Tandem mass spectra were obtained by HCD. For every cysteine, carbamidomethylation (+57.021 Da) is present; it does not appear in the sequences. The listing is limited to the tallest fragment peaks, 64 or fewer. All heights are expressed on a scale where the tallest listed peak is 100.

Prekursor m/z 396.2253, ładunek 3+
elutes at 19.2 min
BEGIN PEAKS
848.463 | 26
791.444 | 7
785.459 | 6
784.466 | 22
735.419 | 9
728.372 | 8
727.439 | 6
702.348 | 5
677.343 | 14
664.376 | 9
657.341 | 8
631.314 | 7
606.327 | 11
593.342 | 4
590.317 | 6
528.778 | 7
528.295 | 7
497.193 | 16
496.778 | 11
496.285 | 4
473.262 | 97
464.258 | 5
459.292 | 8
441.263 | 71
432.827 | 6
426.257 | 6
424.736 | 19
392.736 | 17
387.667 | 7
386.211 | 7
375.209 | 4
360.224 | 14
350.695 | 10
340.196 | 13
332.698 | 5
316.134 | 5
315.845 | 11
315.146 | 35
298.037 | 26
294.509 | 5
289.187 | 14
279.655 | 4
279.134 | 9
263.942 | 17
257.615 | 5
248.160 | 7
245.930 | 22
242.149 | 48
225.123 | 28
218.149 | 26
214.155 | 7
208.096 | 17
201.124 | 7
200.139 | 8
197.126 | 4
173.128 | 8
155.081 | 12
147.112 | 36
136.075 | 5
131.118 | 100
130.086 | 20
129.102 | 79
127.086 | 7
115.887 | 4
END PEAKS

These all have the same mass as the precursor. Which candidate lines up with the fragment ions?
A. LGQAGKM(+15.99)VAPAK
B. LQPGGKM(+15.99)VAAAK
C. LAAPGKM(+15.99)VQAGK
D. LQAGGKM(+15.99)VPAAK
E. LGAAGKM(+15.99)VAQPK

B

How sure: 0.99
Annotation:
y1-H2O 129.10
y1-NH3 130.09
y1 147.11
y2-H2O 200.14
y2-NH3 201.12
a2 214.16
y2 218.15
b2-NH3 225.12
b2 242.15
y3 289.19
y10^3 315.85
internal PGGK 340.20
y4 360.22
y9-CH4SO^2 392.74
y9^2 424.74
y10-CH4SO^2 441.26
y5 459.29
y10^2 473.26
y11-NH3^2 528.78
y6 606.33
b7-CH4SO 664.38
y8-CH4SO 727.44
b7 728.37
y9-CH4SO 784.47
y8 791.44
y9 848.46